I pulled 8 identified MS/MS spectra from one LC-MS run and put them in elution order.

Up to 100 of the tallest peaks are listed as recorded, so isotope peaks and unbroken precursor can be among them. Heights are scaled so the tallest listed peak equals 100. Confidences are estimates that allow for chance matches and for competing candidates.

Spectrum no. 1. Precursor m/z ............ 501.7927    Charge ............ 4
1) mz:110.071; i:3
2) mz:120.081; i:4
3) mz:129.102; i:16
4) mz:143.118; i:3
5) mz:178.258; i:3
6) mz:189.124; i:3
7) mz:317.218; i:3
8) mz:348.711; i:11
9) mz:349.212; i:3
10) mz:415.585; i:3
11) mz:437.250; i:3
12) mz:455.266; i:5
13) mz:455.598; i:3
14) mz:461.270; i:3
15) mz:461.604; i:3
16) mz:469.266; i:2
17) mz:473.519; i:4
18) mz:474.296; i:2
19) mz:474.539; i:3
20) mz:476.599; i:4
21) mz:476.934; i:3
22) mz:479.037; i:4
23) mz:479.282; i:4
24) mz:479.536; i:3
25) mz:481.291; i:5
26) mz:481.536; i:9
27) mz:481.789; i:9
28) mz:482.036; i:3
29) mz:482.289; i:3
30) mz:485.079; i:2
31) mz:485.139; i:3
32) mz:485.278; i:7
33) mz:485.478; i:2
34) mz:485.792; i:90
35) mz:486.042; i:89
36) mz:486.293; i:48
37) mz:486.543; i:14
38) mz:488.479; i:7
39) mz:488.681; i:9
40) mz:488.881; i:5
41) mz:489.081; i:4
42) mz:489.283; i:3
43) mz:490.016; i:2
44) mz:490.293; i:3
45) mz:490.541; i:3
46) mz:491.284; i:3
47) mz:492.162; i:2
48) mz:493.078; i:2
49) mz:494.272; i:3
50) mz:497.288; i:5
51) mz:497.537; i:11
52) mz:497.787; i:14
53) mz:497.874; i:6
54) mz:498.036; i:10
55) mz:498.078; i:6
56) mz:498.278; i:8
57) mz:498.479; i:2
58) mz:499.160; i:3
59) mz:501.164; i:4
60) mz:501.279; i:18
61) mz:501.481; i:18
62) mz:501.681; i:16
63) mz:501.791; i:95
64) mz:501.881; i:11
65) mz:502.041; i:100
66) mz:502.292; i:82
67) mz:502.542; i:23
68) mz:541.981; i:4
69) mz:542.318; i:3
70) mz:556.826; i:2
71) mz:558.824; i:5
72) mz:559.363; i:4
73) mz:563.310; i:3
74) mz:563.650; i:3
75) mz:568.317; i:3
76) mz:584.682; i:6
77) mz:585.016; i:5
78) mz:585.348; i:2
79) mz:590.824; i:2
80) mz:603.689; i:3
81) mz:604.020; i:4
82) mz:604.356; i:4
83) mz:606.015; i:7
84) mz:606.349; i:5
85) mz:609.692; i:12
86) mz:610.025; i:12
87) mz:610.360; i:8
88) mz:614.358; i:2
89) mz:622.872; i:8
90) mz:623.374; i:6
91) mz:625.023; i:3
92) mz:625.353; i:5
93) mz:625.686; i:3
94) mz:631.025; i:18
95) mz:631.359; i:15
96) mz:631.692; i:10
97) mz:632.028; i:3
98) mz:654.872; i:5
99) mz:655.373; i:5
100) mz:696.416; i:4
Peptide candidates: {"FLRNM[Oxidation]RFAKKHNKKGL": 0.90}
Modifications: oxidation on M5
Intensity explained: 62%
Taxon: Homo sapiens
Precursor neutral mass: 2003.142 Da
Fragment matches: 110.071 imm(H); 120.081 imm(F); 189.124 y2+; 317.218 y3+; 348.711 y6++; 349.212 y6++ 13C; 485.792 parent-CH4SO++++; 486.042 parent-CH4SO++++ 13C; 486.293 parent-CH4SO++++ 13C2; 486.543 parent-CH4SO++++ 13C3; 497.288 parent-H2O++++; 497.537 parent-NH3++++; 497.787 parent-NH3++++ 13C; 498.036 parent-NH3++++ 13C2; 501.791 parent++++; 502.041 parent++++ 13C; 502.292 parent++++ 13C2; 502.542 parent++++ 13C3; 590.824 b9++; 606.015 b14+++; 606.349 b14+++ 13C; 625.023 b15+++; 625.353 b15+++ 13C; 625.686 b15+++ 13C2; 654.872 b10++; 655.373 b10++ 13C; 696.416 y6+

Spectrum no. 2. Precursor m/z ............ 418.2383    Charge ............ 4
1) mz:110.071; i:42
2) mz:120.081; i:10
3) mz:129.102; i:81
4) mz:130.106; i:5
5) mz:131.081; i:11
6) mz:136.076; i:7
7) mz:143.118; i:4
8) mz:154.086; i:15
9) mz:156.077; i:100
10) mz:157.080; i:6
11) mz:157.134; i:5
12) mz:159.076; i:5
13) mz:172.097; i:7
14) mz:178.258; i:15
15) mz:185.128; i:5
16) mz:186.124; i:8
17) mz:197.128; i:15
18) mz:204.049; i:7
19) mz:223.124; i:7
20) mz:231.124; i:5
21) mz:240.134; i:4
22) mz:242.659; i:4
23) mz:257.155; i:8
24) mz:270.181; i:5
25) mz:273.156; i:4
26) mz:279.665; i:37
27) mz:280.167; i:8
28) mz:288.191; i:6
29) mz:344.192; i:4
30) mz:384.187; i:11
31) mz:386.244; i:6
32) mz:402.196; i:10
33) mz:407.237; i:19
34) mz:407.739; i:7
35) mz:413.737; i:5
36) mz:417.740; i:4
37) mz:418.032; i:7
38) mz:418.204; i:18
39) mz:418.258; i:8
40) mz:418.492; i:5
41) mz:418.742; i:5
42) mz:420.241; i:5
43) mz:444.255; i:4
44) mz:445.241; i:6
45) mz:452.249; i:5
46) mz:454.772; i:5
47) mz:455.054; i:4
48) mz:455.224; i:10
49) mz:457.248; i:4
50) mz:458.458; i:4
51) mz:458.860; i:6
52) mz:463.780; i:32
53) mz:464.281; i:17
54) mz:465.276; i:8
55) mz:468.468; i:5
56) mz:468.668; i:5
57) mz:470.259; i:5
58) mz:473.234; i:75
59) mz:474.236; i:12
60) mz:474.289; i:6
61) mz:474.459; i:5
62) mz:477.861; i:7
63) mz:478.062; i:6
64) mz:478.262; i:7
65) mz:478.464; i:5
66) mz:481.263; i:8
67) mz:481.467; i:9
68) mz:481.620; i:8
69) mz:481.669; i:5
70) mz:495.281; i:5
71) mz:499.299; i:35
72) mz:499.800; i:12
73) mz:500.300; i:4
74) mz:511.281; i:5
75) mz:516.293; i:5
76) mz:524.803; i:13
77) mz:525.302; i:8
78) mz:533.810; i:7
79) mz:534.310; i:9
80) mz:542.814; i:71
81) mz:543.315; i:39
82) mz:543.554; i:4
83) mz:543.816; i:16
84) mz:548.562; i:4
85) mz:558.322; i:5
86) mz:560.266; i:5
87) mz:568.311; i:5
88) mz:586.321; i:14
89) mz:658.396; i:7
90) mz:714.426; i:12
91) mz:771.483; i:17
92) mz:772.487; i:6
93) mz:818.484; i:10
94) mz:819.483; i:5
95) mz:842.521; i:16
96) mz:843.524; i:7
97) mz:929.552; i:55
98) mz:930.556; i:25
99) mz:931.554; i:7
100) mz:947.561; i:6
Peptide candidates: {"SGKEAISALSRAKSKH": 0.99}
Modifications: none
Intensity explained: 48%
Taxon: Homo sapiens
Precursor neutral mass: 1668.924 Da
Fragment matches: 110.071 imm(H); 131.081 internal-SA-CO; 156.077 y1+; 157.080 y1+ 13C; 157.134 internal-AI-CO; 159.076 internal-SA; 185.128 internal-AI; 186.124 internal-GK; 273.156 b3+; 384.187 b4-H2O+; 402.196 b4+; 407.237 y7++; 407.739 y7++ 13C; 413.737 parent-H2O++++; 445.241 a5+; 454.772 y8-H2O++; 455.224 b5-H2O+; 463.780 y8++; 464.281 y8++ 13C; 473.234 b5+; 474.236 b5+ 13C; 499.299 y4+; 500.300 y4+ 13C; 533.810 y10-H2O++; 534.310 y10-H2O++ 13C; 542.814 y10++; 543.315 y10++ 13C; 543.816 y10++ 13C2; 558.322 a6+; 568.311 b6-H2O+; 586.321 b6+

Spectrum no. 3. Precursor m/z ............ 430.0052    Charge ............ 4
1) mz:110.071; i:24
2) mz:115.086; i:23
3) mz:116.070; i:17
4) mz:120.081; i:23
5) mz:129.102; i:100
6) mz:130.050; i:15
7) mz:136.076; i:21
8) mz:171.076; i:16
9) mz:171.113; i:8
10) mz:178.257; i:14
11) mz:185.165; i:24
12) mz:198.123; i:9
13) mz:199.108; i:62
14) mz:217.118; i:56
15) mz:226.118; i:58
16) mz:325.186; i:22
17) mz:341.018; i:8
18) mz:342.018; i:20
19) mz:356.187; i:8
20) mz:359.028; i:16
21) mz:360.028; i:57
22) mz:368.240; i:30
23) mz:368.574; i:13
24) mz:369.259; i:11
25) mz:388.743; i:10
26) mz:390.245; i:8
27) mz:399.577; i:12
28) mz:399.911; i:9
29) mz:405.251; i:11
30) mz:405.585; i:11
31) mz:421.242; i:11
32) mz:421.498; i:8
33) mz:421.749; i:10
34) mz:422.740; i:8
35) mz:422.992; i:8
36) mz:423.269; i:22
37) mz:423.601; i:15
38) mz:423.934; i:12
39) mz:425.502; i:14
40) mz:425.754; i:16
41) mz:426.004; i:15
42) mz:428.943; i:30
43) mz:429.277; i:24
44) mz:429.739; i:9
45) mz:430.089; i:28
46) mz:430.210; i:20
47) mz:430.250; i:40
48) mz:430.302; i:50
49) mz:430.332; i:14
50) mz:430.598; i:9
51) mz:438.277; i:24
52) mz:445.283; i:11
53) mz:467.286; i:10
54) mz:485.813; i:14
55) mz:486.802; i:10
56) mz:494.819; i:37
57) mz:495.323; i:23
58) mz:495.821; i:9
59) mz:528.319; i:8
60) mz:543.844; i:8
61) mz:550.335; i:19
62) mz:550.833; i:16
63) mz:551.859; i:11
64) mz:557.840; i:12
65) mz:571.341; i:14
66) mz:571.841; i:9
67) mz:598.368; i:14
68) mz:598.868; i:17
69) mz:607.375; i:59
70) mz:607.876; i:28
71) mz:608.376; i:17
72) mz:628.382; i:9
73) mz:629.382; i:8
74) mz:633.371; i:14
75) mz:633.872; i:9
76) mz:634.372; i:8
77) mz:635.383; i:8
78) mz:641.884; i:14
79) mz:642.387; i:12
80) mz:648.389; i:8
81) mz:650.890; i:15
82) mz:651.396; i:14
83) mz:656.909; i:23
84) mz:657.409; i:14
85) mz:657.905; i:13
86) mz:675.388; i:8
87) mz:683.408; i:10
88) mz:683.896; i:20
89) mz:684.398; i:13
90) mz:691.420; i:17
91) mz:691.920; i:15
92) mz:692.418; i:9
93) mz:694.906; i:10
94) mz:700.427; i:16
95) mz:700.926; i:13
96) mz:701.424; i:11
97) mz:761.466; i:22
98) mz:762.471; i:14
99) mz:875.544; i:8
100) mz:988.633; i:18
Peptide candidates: {"LVRYTKKVPQVSTPT": 0.99}
Modifications: none
Intensity explained: 41%
Taxon: Homo sapiens
Precursor neutral mass: 1715.992 Da
Fragment matches: 136.076 imm(Y); 185.165 a2+; 199.108 y2-H2O+; 217.118 y2+; 325.186 internal-VPQ; 369.259 b3+; 405.251 b10+++; 405.585 b10+++ 13C; 425.502 parent-H2O++++; 425.754 parent-NH3++++; 426.004 parent-NH3++++ 13C; 438.277 b11+++; 445.283 b7++; 467.286 b12+++; 485.813 b8-H2O++; 494.819 b8++; 495.323 b8++ 13C; 495.821 b8++ 13C2; 598.368 b10-H2O++; 598.868 b10-NH3++; 607.375 b10++; 607.876 b10++ 13C; 608.376 b10++ 13C2; 633.371 b5+; 634.372 b5+ 13C; 648.389 b11-NH3++; 656.909 b11++; 657.409 b11++ 13C; 657.905 b11++ 13C2; 691.420 b12-H2O++; 691.920 b12-H2O++ 13C; 692.418 b12-H2O++ 13C2; 700.427 b12++; 700.926 b12++ 13C; 701.424 b12++ 13C2; 761.466 b6+; 762.471 b6+ 13C; 988.633 b8+

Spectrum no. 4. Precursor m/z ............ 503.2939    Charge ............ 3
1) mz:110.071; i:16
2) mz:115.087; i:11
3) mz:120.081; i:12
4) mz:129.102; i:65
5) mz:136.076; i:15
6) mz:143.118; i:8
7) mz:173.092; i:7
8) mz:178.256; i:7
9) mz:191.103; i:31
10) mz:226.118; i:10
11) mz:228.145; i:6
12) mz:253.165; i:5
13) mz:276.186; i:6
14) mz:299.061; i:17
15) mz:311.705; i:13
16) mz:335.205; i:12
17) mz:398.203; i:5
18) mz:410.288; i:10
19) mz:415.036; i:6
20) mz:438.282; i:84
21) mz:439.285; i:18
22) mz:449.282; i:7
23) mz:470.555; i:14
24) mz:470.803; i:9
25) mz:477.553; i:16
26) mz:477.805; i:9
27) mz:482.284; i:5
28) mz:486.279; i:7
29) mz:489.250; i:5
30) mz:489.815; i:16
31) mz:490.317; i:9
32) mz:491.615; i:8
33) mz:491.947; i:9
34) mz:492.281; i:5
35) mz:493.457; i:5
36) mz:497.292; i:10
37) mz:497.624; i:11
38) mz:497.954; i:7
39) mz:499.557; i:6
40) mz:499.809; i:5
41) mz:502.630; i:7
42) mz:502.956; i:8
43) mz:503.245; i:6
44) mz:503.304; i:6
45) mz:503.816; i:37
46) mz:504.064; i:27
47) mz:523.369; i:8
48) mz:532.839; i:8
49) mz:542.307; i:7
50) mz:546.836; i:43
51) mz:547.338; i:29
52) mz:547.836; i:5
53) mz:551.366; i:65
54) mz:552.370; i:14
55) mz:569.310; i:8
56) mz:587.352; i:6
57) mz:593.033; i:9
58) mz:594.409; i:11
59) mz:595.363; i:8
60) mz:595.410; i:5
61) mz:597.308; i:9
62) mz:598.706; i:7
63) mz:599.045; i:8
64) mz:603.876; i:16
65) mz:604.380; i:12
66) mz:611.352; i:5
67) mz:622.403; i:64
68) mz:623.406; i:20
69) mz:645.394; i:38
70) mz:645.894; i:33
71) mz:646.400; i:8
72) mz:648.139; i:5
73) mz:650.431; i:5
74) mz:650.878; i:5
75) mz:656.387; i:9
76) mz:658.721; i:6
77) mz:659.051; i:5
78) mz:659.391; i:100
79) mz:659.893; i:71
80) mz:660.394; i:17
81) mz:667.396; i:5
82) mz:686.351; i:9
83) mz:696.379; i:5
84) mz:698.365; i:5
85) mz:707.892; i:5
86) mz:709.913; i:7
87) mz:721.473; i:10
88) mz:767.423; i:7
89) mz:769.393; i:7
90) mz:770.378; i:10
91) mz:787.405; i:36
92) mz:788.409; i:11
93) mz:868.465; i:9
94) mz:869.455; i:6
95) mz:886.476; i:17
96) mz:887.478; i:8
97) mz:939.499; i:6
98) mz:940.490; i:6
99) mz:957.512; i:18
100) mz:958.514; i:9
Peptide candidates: {"RAPIIAVTRNPQTA": 0.99}
Modifications: none
Intensity explained: 59%
Taxon: Homo sapiens
Precursor neutral mass: 1506.860 Da
Fragment matches: 173.092 y2-H2O+; 191.103 y2+; 226.118 internal-PQ; 228.145 b2+; 276.186 b5++; 311.705 b6++; 398.203 y4-H2O+; 410.288 a4+; 438.282 b4+; 439.285 b4+ 13C; 489.815 b9++; 490.317 b9++ 13C; 497.292 parent-H2O+++; 497.624 parent-NH3+++; 497.954 parent-NH3+++ 13C; 523.369 a5+; 546.836 b10++; 547.338 b10++ 13C; 547.836 b10++ 13C2; 551.366 b5+; 552.370 b5+ 13C; 594.409 a6+; 595.363 b11++; 595.410 a6+ 13C; 622.403 b6+; 623.406 b6+ 13C; 650.878 b12-NH3++; 659.391 b12++; 659.893 b12++ 13C; 660.394 b12++ 13C2; 686.351 y6+; 709.913 b13++; 721.473 b7+; 769.393 y7-H2O+; 770.378 y7-NH3+; 787.405 y7+; 788.409 y7+ 13C; 868.465 y8-H2O+; 869.455 y8-NH3+; 886.476 y8+; 887.478 y8+ 13C; 939.499 y9-H2O+; 940.490 y9-NH3+; 957.512 y9+; 958.514 y9+ 13C

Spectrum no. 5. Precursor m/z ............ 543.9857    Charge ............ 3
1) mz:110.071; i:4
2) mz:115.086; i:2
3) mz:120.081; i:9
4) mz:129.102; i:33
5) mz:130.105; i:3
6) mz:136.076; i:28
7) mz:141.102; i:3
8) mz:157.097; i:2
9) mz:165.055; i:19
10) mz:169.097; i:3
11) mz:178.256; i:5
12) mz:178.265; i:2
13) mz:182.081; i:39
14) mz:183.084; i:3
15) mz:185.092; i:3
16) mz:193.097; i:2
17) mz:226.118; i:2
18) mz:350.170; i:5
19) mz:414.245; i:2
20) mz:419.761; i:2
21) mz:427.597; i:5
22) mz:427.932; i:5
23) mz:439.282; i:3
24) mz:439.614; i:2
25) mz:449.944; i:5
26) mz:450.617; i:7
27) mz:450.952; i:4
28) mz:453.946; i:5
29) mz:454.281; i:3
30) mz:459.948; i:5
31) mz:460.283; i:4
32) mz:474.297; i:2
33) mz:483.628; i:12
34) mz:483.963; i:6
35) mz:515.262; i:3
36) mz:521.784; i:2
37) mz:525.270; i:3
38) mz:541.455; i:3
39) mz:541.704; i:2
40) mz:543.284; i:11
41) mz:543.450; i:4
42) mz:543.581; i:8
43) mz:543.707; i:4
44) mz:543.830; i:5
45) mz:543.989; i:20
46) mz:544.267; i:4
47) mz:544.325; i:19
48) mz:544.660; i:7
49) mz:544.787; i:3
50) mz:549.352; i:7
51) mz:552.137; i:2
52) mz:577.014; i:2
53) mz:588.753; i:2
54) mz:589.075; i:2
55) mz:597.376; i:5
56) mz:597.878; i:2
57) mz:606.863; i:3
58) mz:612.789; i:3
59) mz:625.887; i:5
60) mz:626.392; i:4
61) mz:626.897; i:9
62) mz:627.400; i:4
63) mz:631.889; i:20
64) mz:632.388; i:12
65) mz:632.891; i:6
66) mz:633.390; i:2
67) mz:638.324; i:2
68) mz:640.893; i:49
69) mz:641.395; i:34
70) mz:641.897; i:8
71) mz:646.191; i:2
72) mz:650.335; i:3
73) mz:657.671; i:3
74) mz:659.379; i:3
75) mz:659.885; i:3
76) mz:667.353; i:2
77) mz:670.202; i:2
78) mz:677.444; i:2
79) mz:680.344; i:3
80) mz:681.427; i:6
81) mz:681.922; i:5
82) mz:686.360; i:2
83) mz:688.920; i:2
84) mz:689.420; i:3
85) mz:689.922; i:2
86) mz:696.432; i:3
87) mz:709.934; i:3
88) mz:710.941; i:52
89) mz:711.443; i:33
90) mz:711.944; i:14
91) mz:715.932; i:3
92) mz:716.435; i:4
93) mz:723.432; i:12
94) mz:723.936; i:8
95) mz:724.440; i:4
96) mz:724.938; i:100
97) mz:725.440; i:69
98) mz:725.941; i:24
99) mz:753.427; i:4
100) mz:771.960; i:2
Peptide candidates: {"SPKLRTLARGLSPAY": 0.99}
Modifications: none
Intensity explained: 57%
Taxon: Homo sapiens
Precursor neutral mass: 1628.935 Da
Fragment matches: 136.076 imm(Y); 141.102 internal-PA-CO; 157.097 b3++; 169.097 internal-PA; 182.081 y1+; 183.084 y1+ 13C; 185.092 b2+; 350.170 y3+; 414.245 internal-RGLS; 543.989 parent+++; 544.325 parent+++ 13C; 544.660 parent+++ 13C2; 597.376 b11++; 597.878 b11++ 13C; 631.889 b12-H2O++; 632.388 b12-H2O++ 13C; 632.891 b12-H2O++ 13C2; 633.390 b12-H2O++ 13C3; 640.893 b12++; 641.395 b12++ 13C; 641.897 b12++ 13C2; 659.379 y12++; 659.885 y12++ 13C; 689.420 b13++; 689.922 b13++ 13C; 715.932 b14-H2O++; 716.435 b14-H2O++ 13C; 723.432 y13++; 723.936 y13++ 13C; 724.440 y13++ 13C2; 724.938 b14++; 725.440 b14++ 13C; 725.941 b14++ 13C2; 771.960 y14++

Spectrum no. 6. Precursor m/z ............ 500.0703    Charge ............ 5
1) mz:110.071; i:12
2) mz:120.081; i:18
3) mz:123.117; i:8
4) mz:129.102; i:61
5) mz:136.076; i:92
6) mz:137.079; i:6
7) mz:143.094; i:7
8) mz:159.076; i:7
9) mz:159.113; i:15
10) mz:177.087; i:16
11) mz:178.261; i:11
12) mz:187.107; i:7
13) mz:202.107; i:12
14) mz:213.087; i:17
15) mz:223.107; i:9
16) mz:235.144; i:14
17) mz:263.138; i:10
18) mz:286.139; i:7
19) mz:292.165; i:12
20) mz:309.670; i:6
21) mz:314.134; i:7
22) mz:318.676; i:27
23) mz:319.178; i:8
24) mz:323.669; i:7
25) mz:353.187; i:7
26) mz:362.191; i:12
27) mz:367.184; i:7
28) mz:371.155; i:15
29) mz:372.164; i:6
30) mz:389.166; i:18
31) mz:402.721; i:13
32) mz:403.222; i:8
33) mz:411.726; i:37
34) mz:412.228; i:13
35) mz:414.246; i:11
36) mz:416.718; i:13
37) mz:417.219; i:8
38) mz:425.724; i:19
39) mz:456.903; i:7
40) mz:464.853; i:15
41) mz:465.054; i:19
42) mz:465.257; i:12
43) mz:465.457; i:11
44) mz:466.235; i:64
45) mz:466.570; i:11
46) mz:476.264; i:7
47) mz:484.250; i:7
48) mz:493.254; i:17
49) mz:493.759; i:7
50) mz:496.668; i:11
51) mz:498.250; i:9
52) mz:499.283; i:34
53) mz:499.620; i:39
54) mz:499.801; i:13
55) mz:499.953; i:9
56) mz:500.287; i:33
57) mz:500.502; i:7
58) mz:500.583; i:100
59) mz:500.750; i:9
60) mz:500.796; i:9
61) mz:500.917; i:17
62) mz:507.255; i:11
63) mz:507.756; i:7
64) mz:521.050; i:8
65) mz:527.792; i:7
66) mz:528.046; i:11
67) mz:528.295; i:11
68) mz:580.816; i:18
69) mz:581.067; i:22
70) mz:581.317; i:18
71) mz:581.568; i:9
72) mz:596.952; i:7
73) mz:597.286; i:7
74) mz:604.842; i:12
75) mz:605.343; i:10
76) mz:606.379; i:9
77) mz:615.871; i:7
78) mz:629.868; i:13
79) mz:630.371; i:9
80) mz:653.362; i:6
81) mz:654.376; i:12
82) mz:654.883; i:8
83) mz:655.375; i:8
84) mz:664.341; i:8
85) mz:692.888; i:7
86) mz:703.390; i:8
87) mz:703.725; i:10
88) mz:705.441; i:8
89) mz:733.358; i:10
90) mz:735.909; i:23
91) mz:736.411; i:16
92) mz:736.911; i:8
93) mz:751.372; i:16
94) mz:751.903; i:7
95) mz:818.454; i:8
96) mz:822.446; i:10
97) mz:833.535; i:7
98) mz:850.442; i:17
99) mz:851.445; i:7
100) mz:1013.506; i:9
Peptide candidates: {"RKESYSVYVYKVLKQVHPDTG": 0.90}
Modifications: none
Intensity explained: 27%
Precursor neutral mass: 2495.315 Da
Fragment matches: 110.071 imm(H); 136.076 imm(Y); 137.079 imm(Y) 13C; 159.076 y2-H2O+; 177.087 y2+; 314.134 internal-PDT; 323.669 b5-H2O++; 367.184 b6-H2O++; 371.155 y4-H2O+; 389.166 y4+; 414.246 b3+; 416.718 b7-H2O++; 417.219 b7-H2O++ 13C; 425.724 b7++; 484.250 b4-NH3+; 496.668 parent-NH3^5; 498.250 b8-H2O++; 507.255 b8++; 507.756 b8++ 13C; 664.341 b5+; 692.888 y12++; 703.390 b17+++; 703.725 b17+++ 13C; 733.358 b6-H2O+; 751.372 b6+; 751.903 b12++; 822.446 a7+; 850.442 b7+; 851.445 b7+ 13C; 1013.506 b8+

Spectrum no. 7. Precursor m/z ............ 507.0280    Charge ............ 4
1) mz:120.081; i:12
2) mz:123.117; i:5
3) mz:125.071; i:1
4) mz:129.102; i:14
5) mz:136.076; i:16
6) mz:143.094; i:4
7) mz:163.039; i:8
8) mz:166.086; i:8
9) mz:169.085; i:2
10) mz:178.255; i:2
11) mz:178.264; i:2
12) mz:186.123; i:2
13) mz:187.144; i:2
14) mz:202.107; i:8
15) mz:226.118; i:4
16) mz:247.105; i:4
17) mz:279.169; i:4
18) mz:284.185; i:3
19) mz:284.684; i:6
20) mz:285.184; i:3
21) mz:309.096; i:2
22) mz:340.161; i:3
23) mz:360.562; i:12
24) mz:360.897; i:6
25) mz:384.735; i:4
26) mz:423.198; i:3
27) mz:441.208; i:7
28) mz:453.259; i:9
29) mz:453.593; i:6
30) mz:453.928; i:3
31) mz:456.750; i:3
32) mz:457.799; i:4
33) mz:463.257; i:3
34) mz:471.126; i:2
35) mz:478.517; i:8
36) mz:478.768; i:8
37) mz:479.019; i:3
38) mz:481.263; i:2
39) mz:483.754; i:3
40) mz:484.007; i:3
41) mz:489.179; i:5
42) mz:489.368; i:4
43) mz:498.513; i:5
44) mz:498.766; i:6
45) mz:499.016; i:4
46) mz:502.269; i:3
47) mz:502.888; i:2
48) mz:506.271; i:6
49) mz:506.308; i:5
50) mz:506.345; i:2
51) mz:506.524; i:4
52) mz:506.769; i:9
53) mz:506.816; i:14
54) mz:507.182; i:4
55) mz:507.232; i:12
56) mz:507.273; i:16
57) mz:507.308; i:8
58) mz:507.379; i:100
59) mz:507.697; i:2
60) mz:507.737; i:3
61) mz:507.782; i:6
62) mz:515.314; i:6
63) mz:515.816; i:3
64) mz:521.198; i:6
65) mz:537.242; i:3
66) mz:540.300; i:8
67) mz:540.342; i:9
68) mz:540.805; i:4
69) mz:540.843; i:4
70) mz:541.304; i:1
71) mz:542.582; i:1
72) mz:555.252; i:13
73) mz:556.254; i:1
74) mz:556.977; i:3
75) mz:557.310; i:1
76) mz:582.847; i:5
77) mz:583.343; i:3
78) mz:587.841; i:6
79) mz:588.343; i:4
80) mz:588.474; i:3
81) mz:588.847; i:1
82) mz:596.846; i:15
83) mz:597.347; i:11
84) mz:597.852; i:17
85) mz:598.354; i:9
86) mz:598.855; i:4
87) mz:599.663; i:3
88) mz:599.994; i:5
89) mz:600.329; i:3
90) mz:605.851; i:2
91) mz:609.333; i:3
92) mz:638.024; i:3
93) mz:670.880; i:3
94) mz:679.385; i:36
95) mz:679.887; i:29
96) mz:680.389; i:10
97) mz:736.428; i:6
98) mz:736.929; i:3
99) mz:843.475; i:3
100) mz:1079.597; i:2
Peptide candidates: {"NPQNTIYDAKRFIGKIF": 0.99}
Modifications: none
Intensity explained: 36%
Taxon: Homo sapiens
Precursor neutral mass: 2024.083 Da
Fragment matches: 120.081 imm(F); 136.076 imm(Y); 166.086 y1+; 279.169 y2+; 340.161 b3+; 360.562 y9+++; 360.897 y9+++ 13C; 441.208 internal-PQNT; 453.259 y11+++; 453.593 y11+++ 13C; 453.928 y11+++ 13C2; 478.517 y16++++; 478.768 y16++++ 13C; 479.019 y16++++ 13C2; 537.242 b5-H2O+; 540.342 y9++; 540.843 y9++ 13C; 555.252 b5+; 556.254 b5+ 13C; 597.852 y10++; 598.354 y10++ 13C; 598.855 y10++ 13C2; 679.385 y11++; 679.887 y11++ 13C; 680.389 y11++ 13C2; 843.475 y14++

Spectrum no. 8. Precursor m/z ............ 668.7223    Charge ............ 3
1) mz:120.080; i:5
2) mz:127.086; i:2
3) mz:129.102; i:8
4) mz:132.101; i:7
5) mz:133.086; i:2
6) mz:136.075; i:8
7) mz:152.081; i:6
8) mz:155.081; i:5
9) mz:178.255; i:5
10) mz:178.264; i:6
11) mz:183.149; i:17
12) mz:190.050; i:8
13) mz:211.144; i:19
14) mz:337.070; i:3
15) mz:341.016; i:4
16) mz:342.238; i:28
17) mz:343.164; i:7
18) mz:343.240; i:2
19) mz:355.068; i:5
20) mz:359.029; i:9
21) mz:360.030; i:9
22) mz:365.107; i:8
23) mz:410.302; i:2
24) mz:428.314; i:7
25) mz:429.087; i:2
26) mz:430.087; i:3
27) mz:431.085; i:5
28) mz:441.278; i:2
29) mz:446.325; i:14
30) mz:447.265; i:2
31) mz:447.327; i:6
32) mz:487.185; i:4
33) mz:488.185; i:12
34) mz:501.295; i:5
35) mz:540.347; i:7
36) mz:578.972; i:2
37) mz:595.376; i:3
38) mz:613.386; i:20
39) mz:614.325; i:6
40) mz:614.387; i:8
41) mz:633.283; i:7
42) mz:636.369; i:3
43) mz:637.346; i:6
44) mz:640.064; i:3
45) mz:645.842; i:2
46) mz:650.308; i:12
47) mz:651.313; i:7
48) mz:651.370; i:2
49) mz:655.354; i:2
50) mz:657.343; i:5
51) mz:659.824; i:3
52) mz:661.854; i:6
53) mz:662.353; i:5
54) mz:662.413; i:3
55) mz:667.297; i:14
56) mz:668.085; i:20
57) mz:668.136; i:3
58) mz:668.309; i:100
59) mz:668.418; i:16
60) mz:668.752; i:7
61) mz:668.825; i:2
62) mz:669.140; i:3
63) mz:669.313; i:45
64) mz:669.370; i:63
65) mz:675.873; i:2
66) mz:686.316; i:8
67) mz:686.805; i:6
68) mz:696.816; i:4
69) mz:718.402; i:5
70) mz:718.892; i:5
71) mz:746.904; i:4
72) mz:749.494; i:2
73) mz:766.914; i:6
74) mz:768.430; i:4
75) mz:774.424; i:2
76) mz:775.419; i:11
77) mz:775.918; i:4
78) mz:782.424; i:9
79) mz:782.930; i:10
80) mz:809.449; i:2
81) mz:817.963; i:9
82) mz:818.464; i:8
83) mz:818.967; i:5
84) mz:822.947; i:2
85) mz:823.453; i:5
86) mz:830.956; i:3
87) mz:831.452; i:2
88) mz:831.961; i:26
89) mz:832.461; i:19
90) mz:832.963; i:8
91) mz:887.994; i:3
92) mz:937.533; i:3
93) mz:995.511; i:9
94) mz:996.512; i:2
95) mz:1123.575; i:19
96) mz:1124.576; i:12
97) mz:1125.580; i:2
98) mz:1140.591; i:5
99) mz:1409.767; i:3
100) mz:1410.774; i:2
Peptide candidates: {"GPVDEVRELQKAIGAVPLI": 0.99}
Modifications: none
Intensity explained: 22%
Taxon: Homo sapiens
Precursor neutral mass: 2003.145 Da
Fragment matches: 127.086 a2+; 132.101 y1+; 155.081 b2+; 342.238 y3+; 343.240 y3+ 13C; 441.278 internal-LQKA; 661.854 b12++; 662.353 b12++ 13C; 718.402 b13++; 746.904 b14++; 782.424 b15++; 782.930 b15++ 13C; 822.947 b16-H2O++; 823.453 b16-NH3++; 831.961 b16++; 832.461 b16++ 13C; 832.963 b16++ 13C2; 995.511 b9+; 996.512 b9+ 13C; 1123.575 b10+; 1124.576 b10+ 13C; 1125.580 b10+ 13C2

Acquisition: The specimen is from Homo sapiens. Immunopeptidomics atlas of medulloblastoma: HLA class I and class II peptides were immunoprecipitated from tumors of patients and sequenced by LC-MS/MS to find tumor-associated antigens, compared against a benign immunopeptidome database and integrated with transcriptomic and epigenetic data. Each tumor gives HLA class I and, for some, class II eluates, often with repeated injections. Tissue lysed in CHAPS buffer; HLA-I (W6/32) and HLA-II (Tü39/L243) immunoaffinity purification, TFA elution, ultrafiltration; some ZipTip C18 desalted, others direct injection; label-free DDA on Orbitrap Fusion Lumos. No digest: the peptides were measured without adding a protease. MS2 spectra: HCD, acquired on Orbitrap Fusion Lumos.